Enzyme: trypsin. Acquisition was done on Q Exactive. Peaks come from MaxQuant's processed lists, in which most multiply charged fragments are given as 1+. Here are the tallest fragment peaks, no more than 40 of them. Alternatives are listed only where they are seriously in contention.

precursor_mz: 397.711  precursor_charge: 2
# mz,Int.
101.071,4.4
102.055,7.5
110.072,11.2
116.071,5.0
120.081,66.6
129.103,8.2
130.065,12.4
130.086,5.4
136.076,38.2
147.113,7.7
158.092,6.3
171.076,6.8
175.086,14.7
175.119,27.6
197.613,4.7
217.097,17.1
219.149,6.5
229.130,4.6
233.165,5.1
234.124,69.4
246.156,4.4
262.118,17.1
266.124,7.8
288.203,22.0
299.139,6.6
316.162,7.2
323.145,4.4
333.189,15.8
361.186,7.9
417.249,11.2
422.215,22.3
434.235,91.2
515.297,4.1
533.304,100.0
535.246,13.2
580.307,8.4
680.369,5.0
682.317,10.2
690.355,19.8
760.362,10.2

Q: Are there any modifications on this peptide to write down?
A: The answer is no.

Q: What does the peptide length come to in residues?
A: It has 7 residues.

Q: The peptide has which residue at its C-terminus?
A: R = arginine.

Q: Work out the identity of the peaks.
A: 175.119 -> y1, 246.156 -> y2, 333.189 -> y3, 434.235 -> y4, 533.304 -> y5, 680.369 -> y6, 262.118 -> b2, 361.186 -> b3, 158.092 -> y1-NH3, 229.130 -> y2-NH3, 316.162 -> y3-NH3, 515.297 -> y5-H2O, 234.124 -> a2, 120.081 -> imm(F)

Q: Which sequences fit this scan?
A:
#1 NFVTSAR 0.99

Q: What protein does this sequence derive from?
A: Apolipoprotein Bb, tandem duplicate 1 isoform X1 (apobb.1, A0A8M2B7H0), residues 2139 to 2145.

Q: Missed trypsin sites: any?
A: There are none.

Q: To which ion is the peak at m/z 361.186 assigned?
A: m/z 361.186: b3, the first 3 residues (NFV), charge 1+.